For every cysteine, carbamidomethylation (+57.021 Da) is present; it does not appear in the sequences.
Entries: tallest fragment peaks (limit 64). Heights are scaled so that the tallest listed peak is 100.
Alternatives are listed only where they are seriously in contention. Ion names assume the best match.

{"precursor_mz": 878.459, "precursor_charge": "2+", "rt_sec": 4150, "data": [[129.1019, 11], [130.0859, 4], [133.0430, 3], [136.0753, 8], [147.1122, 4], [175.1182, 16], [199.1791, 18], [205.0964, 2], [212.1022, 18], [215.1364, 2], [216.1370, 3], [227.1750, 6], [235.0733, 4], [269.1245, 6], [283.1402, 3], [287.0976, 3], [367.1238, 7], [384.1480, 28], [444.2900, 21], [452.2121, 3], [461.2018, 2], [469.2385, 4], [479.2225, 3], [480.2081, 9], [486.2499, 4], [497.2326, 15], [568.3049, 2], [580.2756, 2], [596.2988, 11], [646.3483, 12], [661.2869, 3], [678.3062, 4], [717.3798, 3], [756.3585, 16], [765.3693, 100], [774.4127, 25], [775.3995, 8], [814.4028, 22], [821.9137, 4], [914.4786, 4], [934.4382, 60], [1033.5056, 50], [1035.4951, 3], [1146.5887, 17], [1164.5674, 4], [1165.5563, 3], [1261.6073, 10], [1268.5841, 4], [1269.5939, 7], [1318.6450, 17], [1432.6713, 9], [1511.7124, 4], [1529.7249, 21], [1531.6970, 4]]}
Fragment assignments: 175.1182 -> y1; 444.2900 -> y4; 646.3483 -> y6; 717.3798 -> y7; 774.4127 -> y8; 934.4382 -> y9; 1033.5056 -> y10; 1146.5887 -> y11; 1261.6073 -> y12; 1318.6450 -> y13; 1432.6713 -> y14; 1529.7249 -> y15; 765.3693 -> y15^2+; 821.9137 -> y16^2+; 227.1750 -> b2; 1511.7124 -> y15-H2O; 756.3585 -> y15-H2O^2+; 199.1791 -> a2; 212.1022 -> PN internal; 269.1245 -> PNG internal; 287.0976 -> NGD internal; 384.1480 -> PNGD internal; 497.2326 -> PNGDI internal; 596.2988 -> PNGDIV internal; 133.0430 -> Imm-C(cam)
Likeliest peptide: LLPNGDIVCGASDGLVR 99%
Chemical formula: C74H126N22O25S; Theoretical neutral mass: 1754.8985 Da; Explained intensity: 78%; Backbone bonds with an ion: 13 of 16; Source protein: Phospholipase A-2-activating protein (100122476, A0A7M7G7F3); Order not fixed by the main ion series: S12-D13, G14-V16

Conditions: The biological source of the sample is Nasonia vitripennis. The digesting enzyme was trypsin. Instrument = Q Exactive HF.